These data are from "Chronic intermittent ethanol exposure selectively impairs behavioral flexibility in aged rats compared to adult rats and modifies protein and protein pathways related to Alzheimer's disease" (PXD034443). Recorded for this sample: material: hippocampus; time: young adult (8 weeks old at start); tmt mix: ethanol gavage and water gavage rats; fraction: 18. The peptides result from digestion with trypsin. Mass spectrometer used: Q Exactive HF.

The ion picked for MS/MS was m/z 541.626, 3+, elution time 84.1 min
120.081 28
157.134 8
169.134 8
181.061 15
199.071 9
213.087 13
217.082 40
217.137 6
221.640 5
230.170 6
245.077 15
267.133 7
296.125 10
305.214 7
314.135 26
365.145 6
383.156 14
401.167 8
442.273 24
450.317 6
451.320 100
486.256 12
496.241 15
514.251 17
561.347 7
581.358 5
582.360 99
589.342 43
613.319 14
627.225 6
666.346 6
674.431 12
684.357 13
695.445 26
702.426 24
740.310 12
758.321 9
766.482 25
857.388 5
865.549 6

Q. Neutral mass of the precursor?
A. Applying (m/z − 1.00728) × 3 yields 1621.856 Da.

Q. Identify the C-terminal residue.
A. K = lysine.

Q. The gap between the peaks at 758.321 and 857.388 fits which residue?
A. The two peaks differ by 99.067; this matches valine (V), residue mass 99.068.

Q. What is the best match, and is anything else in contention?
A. DEPDTSLVALMK(tmtpro) (confident, 99%)

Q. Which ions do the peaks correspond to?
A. y1 (451.320), y2 (582.360), y3 (695.445), y4 (766.482), y5 (865.549), b2 (245.077), b7 (758.321), b8 (857.388), b6-18 (627.225), b7-18 (740.310), a2 (217.082), a3 (314.135), PD internal (213.087), PDTS internal (401.167), PDTSL internal (514.251), PDTSLV internal (613.319), tag ion (305.214)

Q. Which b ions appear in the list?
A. b2, b7 and b8.